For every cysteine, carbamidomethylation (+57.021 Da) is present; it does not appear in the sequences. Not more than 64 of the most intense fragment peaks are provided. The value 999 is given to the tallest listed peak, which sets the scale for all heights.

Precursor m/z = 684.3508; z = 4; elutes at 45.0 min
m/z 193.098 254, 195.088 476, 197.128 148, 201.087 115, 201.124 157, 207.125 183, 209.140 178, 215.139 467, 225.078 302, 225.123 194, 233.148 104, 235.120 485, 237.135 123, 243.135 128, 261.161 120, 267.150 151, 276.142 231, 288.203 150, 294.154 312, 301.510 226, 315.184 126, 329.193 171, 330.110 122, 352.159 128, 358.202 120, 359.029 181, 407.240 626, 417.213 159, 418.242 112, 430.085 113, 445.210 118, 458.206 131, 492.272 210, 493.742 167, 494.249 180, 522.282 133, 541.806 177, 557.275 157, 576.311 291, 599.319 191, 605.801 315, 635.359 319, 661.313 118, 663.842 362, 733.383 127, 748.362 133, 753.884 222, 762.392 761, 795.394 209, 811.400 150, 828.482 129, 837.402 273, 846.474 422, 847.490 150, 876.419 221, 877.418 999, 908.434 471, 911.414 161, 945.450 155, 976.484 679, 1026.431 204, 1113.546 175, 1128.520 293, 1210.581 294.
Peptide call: HGVLPQTLHVDEPTPHVDWSASGVR
Probability correct: 0.99
Not ruled out: n/a
Mods: none
Molecular formula: C121H184N36O37
Monoisotopic mass: 2733.3623 Da
Precursor mass error: +4.3 ppm
Neutral mass: 2733.374 Da
Residues whose order the peaks leave open: H1-G2, P5-L8, P13-T14, S20-A21, S22-R25
Peak labels:
m/z 877.418: y8
m/z 762.392: y7
m/z 976.484: y9
m/z 407.240: b4
m/z 235.120: int(PH)
m/z 195.088: b2
m/z 215.139: int(TL)
m/z 846.474: b8
m/z 663.842: b12 2+
m/z 605.801: y11 2+
m/z 294.154: b3
m/z 1210.581: y11
m/z 576.311: y6
m/z 276.142: b3-H2O
m/z 753.884: b14-H2O 2+
m/z 876.419: y16 2+
m/z 492.272: b9 2+
m/z 599.319: b11 2+
m/z 207.125: int(PH-CO)
m/z 209.140: int(HV-CO)
m/z 541.806: b10 2+
m/z 1113.546: y10
m/z 557.275: y10 2+
m/z 197.128: int(TL-H2O)
m/z 828.482: b8-H2O
m/z 352.159: int(HVD)
m/z 237.135: int(HV)
m/z 358.202: b7-H2O 2+
m/z 418.242: y4

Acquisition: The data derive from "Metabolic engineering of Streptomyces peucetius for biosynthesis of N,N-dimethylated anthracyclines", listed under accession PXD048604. Sample from Streptomyces peucetius subsp. caesius. enzyme=trypsin. The measurements used Q Exactive HF as the mass spectrometer and HCD for fragmentation.